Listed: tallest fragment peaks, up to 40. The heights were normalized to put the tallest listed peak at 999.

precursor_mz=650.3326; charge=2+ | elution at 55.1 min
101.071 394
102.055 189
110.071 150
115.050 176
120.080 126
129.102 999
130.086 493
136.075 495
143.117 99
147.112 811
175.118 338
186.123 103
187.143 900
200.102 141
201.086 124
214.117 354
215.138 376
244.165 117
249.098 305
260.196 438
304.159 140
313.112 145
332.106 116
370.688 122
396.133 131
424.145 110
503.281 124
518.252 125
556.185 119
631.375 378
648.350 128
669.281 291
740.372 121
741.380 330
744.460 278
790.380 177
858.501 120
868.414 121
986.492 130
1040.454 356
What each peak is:
147.11	y1
260.20	y2
503.28	y4
631.38	y5
744.46	y6
858.50	y7
313.11	b3
669.28	b6
1040.45	b9
129.10	y1-H2O
130.09	y1-NH3
424.15	b4-H2O
101.07	imm(Q)
102.06	imm(E)
Assignment: [Gln->pyro-Glu]-QNSENIKNELK 0.99
Molecular formula: C54H90N16O21
Monoisotopic mass: 1298.6466 Da
Backbone bonds with an ion: 7 of 10
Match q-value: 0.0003
From protein: Vacuolar protein sorting-associated protein IST1 (IST1, P53843)
Residues: 242-252

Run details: organism=Saccharomyces cerevisiae. Sample details: material: whole cell lysate, affinity pulldown eluate; medium: YPD; time: mid-exponential phase. Enzyme used for proteolysis: trypsin. Measurements were performed with Q Exactive as the instrument.